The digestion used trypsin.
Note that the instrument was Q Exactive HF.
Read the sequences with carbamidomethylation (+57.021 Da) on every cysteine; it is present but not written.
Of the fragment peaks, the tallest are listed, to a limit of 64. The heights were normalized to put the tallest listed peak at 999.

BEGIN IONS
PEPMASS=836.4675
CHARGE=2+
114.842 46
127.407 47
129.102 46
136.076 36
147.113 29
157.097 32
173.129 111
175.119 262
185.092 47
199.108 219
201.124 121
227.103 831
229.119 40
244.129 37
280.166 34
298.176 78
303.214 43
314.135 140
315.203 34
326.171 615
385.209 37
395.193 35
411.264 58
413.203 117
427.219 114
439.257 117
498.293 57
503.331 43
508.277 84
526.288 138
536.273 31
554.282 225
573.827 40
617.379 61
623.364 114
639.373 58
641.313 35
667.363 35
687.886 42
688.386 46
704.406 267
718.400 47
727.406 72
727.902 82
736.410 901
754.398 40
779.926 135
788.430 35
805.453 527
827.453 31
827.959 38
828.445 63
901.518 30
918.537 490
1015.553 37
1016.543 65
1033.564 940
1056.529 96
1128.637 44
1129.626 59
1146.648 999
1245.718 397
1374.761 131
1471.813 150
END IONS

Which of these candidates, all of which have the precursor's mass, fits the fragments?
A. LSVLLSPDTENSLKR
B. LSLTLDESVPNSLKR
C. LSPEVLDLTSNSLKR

The peptide is LSPEVLDLTSNSLKR (C). Series b and y, matched ions: 8 for A, 8 for B and 23 for C.

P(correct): 99%
Annotated peaks:
1146.648,y10
1033.564,y9
736.410,y13(2+)
227.103,int. PE
326.171,int. PEV
805.453,y7
918.537,y8
1245.718,y11
704.406,y6
175.119,y1
554.282,int. PEVLD
199.108,int. PE-28
1471.813,y13
314.135,int. SPE
526.288,b5
779.926,y14(2+)
1374.761,y12
201.124,b2
439.257,int. PEVL
413.203,int. SPEV
427.219,b4
623.364,y11(2+)
173.129,a2
508.277,b5-18
727.902,y13-17(2+)
298.176,b3
727.406,y13-18(2+)
1016.543,y9-17
617.379,y5
1129.626,y10-17
639.373,b6
498.293,a5
185.092,int. SP
688.386,y12(2+) 13C
1128.637,y10-18
503.331,y4
303.214,y2
687.886,y12(2+)
573.827,y10(2+)
229.119,int. EV
754.398,b7
827.959,precursor-17(2+)
1015.553,y9-18
788.430,y7-17
667.363,int. PEVLDL
280.166,b3-18
157.097,int. SP-28
901.518,y8-17